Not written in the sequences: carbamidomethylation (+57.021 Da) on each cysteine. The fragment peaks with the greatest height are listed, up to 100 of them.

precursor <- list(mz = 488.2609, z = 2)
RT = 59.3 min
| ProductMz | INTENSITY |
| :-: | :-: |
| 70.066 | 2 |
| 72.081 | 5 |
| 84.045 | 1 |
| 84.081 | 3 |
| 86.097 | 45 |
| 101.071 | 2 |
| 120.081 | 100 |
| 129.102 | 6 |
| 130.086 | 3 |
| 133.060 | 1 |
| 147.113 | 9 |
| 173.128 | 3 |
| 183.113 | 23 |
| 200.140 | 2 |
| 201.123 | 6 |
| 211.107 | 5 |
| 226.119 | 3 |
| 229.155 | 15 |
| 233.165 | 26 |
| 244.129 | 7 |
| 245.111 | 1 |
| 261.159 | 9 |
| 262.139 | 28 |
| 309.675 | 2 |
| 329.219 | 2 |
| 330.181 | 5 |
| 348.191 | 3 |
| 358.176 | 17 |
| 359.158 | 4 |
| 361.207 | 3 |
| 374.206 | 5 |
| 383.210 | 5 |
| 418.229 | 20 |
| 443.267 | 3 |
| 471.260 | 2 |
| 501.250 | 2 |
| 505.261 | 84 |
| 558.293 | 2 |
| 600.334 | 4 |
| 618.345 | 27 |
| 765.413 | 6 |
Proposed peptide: (pyro)-QVFLSGVDK
Confidence: secure
Next best: none found
Modifications: cyclisation to pyroglutamate on the N-terminus; Formula: C45H70N10O14; Theoretical neutral mass: 974.5073 Da; Intensity explained: 94%; Cleavages seen: 7 of 8; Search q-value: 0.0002; Measured neutral mass: 974.507 Da
Peak annotations:
120.081 → immonium F
505.261 → y5+
86.097 → immonium L/I
262.139 → y2+
618.345 → y6+
233.165 → internal-FL-CO
183.113 → a2+
418.229 → y4+
358.176 → b3+
147.113 → y1+
261.159 → internal-FL
244.129 → y2-H2O+
201.123 → internal-LS
765.413 → y7+
129.102 → y1-H2O+
211.107 → b2+
72.081 → immonium V
374.206 → y7-H2O++
330.181 → a3+
383.210 → y7++
359.158 → internal-SGVD
600.334 → y6-H2O+
173.128 → internal-LS-CO
361.207 → y3+
130.086 → y1-NH3+
84.081 → immonium K-NH3
348.191 → internal-FLS
443.267 → a4+
471.260 → b4+
309.675 → y6++
558.293 → b5+
101.071 → immonium Q
84.045 → a1+
245.111 → y2-NH3+

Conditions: Organism: Psylliodes chrysocephalus. Experimental condition: material: whole body, adult females (pool of 4). Protease used: trypsin. Spectra were recorded on Q Exactive using HCD fragmentation.